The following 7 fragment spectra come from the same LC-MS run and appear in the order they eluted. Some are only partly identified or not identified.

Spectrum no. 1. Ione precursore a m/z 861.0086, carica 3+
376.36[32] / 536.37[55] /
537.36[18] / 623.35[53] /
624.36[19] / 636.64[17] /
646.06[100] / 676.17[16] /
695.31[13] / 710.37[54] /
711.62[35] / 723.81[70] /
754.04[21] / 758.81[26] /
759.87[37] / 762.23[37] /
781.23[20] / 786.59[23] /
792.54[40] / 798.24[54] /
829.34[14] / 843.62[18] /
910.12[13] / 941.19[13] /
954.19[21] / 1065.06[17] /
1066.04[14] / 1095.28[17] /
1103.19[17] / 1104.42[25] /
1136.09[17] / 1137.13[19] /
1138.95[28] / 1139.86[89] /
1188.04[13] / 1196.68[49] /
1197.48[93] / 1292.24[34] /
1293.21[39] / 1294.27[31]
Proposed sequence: [+42.0106]-M[+15.9949]DPNC[+57.0215]SC[+57.0215]AAAGVSC[+57.0215]TC[+57.0215]ASSC[+57.0215]K[+229.1629]
Reliability: 99%
Order not shown by the fragments: P3-C5, C7-A9, V12-C16
Identified fragments:
- y1, 376.36
- y2, 536.37
- y3, 623.35
- y4, 710.37
- y5, 781.23
- y10(2+), 695.31
- y11(2+), 723.81
- y12(2+), 758.81
- y15(2+), 910.12
- y19(2+), 1138.95
- y20(2+), 1196.68
- b5, 676.17
- b20(2+), 1103.19
- y2 isotope, 537.36
- y3 isotope, 624.36

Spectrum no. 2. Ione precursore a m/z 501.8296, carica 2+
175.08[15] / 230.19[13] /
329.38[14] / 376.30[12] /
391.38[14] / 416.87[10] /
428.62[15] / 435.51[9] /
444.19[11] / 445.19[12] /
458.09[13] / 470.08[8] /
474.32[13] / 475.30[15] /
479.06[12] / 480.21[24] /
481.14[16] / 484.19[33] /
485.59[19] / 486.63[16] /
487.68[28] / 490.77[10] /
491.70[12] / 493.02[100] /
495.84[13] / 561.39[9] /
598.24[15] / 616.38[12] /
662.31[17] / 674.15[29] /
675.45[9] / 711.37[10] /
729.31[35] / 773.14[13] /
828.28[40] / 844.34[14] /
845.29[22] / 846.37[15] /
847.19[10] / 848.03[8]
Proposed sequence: [+229.1629]-VLSSLVR
Reliability: 99%
Order not shown by the fragments: none
Identified fragments:
- y1, 175.08
- y4, 474.32
- y5, 561.39
- y6, 674.15
- b4, 616.38
- b5, 729.31
- b6, 828.28
- b4-H2O, 598.24
- b5-H2O, 711.37
- precursor-H2O(2+), 493.02

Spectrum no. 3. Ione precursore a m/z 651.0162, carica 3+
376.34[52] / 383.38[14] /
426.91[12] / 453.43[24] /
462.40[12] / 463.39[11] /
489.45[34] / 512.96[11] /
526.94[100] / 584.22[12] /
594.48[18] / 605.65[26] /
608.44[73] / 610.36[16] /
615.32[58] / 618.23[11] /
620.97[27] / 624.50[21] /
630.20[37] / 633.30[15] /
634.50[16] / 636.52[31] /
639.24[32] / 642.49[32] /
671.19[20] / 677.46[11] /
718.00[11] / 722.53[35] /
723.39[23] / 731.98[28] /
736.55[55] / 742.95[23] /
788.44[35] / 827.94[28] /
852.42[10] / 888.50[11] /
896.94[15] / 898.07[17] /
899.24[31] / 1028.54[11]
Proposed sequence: [+229.1629]-ALHVDSAEYSC[+57.0215]LK[+229.1629]
Reliability: 99%
Order not shown by the fragments: A1-D5, S10-C11
Identified fragments:
- y1, 376.34
- y2, 489.45
- y4, 736.55
- y6, 1028.54
- b5(2+), 383.38
- b6, 852.42
- b6(2+), 426.91
- b7(2+), 462.40
- b8(2+), 526.94
- b9(2+), 608.44
- b11(2+), 731.98
- b12(2+), 788.44
- b7-H2O(2+), 453.43

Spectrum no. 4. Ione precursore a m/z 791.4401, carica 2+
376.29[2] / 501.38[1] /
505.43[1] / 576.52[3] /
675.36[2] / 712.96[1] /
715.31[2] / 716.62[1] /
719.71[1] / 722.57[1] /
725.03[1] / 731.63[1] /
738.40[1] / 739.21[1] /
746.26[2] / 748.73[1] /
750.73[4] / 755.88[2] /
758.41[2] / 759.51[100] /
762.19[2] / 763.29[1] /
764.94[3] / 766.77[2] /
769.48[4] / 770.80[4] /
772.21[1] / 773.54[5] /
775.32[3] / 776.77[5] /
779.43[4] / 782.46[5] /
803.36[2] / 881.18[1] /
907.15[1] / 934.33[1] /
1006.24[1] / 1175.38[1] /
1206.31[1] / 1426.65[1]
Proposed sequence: [+229.1629]-LSAM[+15.9949]MGAVAEK[+229.1629]
Reliability: 75%
Lower-ranked matches: [+229.1629]-LSAMM[+15.9949]GAVAEK[+229.1629] (confidence 10%)
The fragments leave the site open.
Identified fragments (best match):
- y1, 376.29
- y3, 576.52
- b5, 779.43
- precursor-H2O(2+), 782.46

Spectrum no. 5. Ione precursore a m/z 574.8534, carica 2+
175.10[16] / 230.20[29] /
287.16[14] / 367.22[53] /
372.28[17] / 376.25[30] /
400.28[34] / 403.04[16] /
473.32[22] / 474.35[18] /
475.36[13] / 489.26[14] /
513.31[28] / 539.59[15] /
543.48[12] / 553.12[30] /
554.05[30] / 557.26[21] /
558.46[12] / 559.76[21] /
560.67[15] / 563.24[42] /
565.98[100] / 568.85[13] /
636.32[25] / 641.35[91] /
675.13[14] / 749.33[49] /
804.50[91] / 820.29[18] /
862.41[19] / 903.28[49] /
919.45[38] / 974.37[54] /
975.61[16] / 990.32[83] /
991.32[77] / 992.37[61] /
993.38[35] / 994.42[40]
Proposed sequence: [+229.1629]-GILQYVAR
Reliability: 99%
Order not shown by the fragments: V6-A7
Identified fragments:
- y1, 175.10
- y5, 636.32
- y6, 749.33
- y7, 862.41
- b1, 287.16
- b2, 400.28
- b3, 513.31
- b4, 641.35
- b5, 804.50
- a2, 372.28
- precursor-H2O(2+), 565.98

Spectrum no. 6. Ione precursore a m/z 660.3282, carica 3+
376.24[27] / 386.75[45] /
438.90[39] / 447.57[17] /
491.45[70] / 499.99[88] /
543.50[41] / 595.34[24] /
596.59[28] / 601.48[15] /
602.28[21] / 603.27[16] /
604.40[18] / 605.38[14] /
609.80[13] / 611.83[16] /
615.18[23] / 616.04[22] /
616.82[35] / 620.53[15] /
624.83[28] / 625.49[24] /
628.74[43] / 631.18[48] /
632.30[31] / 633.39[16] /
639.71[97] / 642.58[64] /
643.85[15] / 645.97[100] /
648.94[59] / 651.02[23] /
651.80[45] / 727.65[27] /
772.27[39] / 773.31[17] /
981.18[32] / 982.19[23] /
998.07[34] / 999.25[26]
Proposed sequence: [+229.1629]-SPVFSFSPEPGAGDEAR
Reliability: 90%
Order not shown by the fragments: S1-S5, P8-E9, P10-R17
Identified fragments:
- y8, 772.27
- y8(2+), 386.75
- y10, 998.07
- y10(2+), 499.99
- y11(2+), 543.50
- y12(2+), 616.82
- b7, 981.18
- b9(2+), 604.40
- b9-H2O(2+), 595.34
- b10-H2O(2+), 643.85
- y8 isotope, 773.31
- b7 isotope, 982.19
- y10 isotope, 999.25

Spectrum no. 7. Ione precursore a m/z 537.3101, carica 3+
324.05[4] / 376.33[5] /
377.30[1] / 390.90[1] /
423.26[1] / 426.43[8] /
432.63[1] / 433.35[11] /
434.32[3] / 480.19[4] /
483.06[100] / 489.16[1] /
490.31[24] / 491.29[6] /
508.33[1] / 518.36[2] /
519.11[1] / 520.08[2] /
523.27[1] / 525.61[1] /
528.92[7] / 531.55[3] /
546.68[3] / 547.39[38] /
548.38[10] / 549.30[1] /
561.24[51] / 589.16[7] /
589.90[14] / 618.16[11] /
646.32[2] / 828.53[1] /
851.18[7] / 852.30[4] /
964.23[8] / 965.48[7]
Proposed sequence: [+229.1629]-C[+57.0215]NYLALVGGGK[+229.1629]
Reliability: 99%
Order not shown by the fragments: C1-A5
Identified fragments:
- y1, 376.33
- y2, 433.35
- y3, 490.31
- y4, 547.39
- y5, 646.32
- y5(2+), 324.05
- b5(2+), 426.43
- b6, 964.23
- b6(2+), 483.06
- b8(2+), 561.24
- b9(2+), 589.16
- b10(2+), 618.16
- precursor-H2O(3+), 531.55
- y1 isotope, 377.30
- y2 isotope, 434.32
- y3 isotope, 491.29
- y4 isotope, 548.38

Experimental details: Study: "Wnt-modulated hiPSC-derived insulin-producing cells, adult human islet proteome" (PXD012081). Species: Homo sapiens. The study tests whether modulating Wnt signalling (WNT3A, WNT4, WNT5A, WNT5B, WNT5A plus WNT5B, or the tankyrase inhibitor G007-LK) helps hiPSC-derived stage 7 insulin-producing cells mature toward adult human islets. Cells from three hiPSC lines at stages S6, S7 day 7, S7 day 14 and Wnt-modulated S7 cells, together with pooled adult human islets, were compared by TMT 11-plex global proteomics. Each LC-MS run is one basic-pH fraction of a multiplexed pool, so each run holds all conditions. Sample details: run type: fraction series; material: hiPSC-derived pancreatic endocrine cells and adult pancreatic islets (mixed in TMT pool); extract: basic pH reversed-phase peptide fraction. The proteins were cleaved with trypsin. Spectra were recorded on Orbitrap Fusion using CID fragmentation. Fragment tolerance: 0.5 m/z.